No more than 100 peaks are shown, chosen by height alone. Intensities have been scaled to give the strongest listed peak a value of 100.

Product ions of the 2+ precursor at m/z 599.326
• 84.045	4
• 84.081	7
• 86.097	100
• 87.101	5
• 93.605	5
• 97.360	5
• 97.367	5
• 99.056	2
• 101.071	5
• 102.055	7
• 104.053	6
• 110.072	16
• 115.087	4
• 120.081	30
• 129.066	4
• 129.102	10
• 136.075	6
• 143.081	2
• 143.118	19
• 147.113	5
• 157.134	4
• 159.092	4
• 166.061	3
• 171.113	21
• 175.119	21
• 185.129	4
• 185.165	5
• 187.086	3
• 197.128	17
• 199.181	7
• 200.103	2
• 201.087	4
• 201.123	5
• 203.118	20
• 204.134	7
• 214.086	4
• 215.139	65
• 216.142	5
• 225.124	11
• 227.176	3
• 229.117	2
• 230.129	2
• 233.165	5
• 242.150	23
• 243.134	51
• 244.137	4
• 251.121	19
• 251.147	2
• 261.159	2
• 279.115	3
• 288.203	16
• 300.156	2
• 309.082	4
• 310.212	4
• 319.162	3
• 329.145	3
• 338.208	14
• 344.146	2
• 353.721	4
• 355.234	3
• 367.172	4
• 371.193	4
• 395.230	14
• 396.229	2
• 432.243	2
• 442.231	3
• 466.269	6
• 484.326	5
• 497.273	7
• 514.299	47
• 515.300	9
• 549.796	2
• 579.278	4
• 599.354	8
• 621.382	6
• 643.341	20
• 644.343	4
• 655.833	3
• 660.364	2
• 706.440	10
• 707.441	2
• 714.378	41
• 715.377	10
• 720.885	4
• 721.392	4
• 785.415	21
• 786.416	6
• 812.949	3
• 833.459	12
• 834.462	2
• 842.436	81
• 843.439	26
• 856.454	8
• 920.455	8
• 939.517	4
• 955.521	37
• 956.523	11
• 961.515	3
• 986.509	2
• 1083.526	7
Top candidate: ELLGAAEPELR - 99%
Theoretical neutral mass: 1196.6401 Da
Intensity explained: 69%
Bonds covered: 8 of 10
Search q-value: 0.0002
Protein: ABC transporter related protein (Pden_1804, A1B307)
Species: Paracoccus denitrificans
Observed mass: 1196.637 Da
Residues the ladder does not order: E1-L2, P8-E9
Assignments: Imm-E-H2O (84.045) | Imm-L/I (86.097) | Imm-L/I isotope (87.101) | int. GA-CO (101.071) | a1 (102.055) | int. AA-CO (115.087) | int. GA (129.066) | int. AA (143.081) | int. LG-CO (143.118) | int. LG (171.113) | y1 (175.119) | int. LL-CO (199.181) | int. GAA (200.103) | int. AE (201.087) | a2 (215.139) | a2 isotope (216.142) | b2-H2O (225.124) | int. LL (227.176) | int. LGA (242.150) | b2 (243.134) | b2 isotope (244.137) | y2 (288.203) | int. GAAE (329.145) | b3-H2O (338.208) | int. LLGA (355.234) | b4-H2O (395.230) | b5-H2O (466.269) | y4-NH3 (497.273) | y4 (514.299) | y4 isotope (515.300) | y5 (643.341) | y5 isotope (644.343) | y6 (714.378) | y6 isotope (715.377) | y7 (785.415) | y7 isotope (786.416) | y8 (842.436) | y8 isotope (843.439) | y9 (955.521) | y9 isotope (956.523)

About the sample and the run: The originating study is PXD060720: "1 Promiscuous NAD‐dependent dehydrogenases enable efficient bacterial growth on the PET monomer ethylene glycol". The specimen is from Paracoccus denitrificans SD1. Experimental condition: material: cells. Peptides were produced with trypsin as the protease. MS2 spectra: HCD, acquired on Orbitrap Exploris 480.